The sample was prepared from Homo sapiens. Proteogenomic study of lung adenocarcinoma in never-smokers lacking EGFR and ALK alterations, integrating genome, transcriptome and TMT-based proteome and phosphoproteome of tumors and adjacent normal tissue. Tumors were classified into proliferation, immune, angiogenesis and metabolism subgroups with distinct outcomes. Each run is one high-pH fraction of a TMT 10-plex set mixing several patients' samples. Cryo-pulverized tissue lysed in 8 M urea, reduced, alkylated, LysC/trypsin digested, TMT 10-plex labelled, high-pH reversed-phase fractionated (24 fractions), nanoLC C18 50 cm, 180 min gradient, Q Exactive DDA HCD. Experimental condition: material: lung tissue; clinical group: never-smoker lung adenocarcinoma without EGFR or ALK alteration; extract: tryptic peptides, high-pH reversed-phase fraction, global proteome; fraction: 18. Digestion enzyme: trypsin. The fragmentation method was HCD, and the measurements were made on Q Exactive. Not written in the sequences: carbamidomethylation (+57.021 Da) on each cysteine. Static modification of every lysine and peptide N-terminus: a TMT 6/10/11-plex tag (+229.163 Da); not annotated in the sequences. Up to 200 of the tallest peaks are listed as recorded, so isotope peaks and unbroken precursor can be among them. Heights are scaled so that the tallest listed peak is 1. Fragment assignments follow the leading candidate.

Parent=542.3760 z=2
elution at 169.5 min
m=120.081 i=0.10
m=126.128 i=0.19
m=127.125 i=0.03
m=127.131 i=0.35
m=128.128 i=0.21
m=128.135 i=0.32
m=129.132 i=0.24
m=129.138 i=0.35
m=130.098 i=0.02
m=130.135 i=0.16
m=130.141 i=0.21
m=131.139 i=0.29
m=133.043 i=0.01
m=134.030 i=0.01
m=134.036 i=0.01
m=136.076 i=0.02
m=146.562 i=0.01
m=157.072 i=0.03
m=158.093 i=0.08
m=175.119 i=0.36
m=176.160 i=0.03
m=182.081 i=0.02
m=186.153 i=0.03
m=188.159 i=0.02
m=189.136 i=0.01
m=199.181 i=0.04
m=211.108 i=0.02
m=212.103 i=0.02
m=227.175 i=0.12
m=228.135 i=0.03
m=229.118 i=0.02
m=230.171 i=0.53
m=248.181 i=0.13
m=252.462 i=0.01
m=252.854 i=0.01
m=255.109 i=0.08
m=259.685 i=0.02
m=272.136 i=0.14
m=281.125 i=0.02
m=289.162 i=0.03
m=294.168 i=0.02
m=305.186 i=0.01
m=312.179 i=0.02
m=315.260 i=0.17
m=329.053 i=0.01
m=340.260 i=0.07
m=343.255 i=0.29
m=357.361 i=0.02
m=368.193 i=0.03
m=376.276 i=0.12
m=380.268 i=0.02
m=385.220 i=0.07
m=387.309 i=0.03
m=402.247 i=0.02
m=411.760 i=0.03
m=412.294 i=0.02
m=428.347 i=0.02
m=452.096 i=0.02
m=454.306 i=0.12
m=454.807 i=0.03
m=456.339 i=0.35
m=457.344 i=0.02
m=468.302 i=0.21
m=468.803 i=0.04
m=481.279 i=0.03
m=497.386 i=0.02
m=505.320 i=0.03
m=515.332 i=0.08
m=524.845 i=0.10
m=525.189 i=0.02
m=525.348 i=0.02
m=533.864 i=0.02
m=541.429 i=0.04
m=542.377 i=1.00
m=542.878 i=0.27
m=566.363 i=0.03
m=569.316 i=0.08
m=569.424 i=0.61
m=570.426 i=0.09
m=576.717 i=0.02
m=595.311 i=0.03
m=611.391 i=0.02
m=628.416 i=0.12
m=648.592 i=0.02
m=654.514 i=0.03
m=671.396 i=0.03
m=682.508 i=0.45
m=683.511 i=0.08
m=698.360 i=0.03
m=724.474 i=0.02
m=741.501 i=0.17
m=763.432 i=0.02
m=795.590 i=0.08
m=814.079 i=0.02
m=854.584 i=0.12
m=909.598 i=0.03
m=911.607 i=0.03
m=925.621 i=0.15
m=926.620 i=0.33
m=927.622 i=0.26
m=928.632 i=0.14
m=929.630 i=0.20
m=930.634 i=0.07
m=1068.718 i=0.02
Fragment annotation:
y1+	175.119
y2+	289.162
y3+	402.247
y4+	515.332
y5+	628.416
y6+	741.501
b1+	343.255
b2+	456.339
b3+	569.424
b4+	682.508
b5+	795.590
y1-NH3+	158.093
y2-NH3+	272.136
y3-NH3+	385.220
y5-NH3+	611.391
y6-NH3+	724.474
a1+	315.260
a2+	428.347
a4+	654.514
precursor-NH3++	533.864
precursor++	542.377
internal LL-CO	199.181
internal LL	227.175
internal LN	228.135
internal LLL	340.260
internal LLLN	454.306
tag ion	230.171
reporter	126.128
reporter	127.125
reporter	127.131
reporter	128.128
reporter	128.135
reporter	129.132
reporter	129.138
reporter	130.135
reporter	130.141
reporter	131.139
b2+ 13C	457.344
precursor++ 13C	542.878
b3+ 13C	570.426
b4+ 13C	683.511
Peptide call: LLLLLNR (possible) or ILLLLNR (possible)
The sequence fits with Ile and with Leu.
Neutral mass: 1082.737 Da